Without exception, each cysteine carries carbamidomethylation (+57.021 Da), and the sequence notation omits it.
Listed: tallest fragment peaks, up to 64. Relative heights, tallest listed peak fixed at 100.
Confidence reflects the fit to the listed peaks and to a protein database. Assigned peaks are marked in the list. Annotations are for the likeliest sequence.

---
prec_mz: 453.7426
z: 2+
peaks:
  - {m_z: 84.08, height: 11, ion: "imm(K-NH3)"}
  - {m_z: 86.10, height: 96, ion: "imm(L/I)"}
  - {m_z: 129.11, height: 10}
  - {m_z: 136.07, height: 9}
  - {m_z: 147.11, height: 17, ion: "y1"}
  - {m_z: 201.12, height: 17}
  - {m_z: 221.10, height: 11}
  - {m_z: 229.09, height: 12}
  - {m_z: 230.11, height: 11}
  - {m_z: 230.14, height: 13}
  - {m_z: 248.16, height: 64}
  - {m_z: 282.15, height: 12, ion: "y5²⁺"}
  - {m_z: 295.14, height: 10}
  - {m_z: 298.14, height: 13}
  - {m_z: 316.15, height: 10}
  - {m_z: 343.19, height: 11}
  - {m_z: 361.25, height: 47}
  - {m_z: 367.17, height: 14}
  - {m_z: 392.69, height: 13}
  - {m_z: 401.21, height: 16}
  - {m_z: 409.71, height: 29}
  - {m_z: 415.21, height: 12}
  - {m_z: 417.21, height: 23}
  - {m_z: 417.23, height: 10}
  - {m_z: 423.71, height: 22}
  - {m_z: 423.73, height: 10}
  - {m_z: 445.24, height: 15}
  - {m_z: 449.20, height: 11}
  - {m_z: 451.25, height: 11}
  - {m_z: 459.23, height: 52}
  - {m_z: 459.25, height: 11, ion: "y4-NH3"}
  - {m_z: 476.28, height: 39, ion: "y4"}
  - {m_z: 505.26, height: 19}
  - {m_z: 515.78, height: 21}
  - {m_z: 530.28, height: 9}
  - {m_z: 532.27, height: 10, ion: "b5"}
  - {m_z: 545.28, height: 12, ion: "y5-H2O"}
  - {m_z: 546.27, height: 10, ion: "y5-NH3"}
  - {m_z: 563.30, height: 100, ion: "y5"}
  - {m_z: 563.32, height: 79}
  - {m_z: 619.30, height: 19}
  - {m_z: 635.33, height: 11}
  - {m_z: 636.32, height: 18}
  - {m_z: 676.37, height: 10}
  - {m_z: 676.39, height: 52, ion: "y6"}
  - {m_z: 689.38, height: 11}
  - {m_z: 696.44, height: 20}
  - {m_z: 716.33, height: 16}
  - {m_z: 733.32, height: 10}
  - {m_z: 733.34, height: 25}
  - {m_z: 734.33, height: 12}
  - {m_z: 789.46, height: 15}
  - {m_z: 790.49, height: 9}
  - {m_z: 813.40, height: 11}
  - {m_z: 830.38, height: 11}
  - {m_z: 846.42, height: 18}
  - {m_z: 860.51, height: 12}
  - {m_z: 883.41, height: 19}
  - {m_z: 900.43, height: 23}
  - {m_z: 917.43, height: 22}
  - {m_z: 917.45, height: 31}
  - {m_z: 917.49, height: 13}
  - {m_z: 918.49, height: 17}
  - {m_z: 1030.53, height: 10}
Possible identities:
#1 ETISTVEK: 0.95
Mods: none
Elemental formula: C38H67N9O16
Matched intensity: 28%
Bond coverage: 5 of 7
Protein: Testis-specific gene 10 protein (TSGA10, Q9BZW7)
Location: 170-177
Stretches of unproven order: E1-T2, V6-E7

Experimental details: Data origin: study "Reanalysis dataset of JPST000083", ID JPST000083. Sample from Homo sapiens. Sample conditions: strain: 414C2 induced pluripotent stem cell line; material: cells. Proteolytic enzyme: trypsin. Recorded on TripleTOF 5600.